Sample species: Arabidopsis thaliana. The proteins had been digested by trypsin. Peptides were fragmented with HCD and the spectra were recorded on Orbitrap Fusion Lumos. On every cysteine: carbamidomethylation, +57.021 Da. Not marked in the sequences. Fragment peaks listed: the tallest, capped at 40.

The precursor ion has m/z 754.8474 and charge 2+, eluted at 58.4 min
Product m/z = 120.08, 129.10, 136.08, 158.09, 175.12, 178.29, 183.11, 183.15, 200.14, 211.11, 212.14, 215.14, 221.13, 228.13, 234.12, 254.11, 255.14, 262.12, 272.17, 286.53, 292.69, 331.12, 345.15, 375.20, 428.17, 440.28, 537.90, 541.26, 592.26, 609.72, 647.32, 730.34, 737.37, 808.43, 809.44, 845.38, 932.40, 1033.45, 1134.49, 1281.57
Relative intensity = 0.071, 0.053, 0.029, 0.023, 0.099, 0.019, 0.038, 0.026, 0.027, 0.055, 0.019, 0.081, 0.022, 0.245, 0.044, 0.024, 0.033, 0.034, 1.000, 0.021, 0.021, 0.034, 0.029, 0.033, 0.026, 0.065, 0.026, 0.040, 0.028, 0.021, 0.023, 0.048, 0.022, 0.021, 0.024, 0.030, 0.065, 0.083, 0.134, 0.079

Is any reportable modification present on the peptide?
No, nothing to report.

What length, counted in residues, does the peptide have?
Peptide length = 13 residues.

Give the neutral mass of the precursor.
That works out to 1507.680 Da: (m/z − 1.00728) × 2.

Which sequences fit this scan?
  INFTTSDVEDDPR | confident, 99%

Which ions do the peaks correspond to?
F immonium = 120.08 | y1-NH3 = 158.09 | y1 = 175.12 | a2 = 200.14 | b2-NH3 = 211.11 | b2 = 228.13 | int. NF-CO = 234.12 | y2-NH3 = 255.14 | int. NF = 262.12 | y2 = 272.17 | b3 = 375.20 | y6 = 730.34 | y7 = 845.38 | y8 = 932.40 | y9 = 1033.45 | y10 = 1134.49 | y11 = 1281.57

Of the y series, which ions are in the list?
y1, y2, y6, y7, y8, y9, y10 and y11.

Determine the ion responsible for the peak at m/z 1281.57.
mz=1281.57; ion=y11; description=the last 11 residues (FTTSDVEDDPR), charge 1+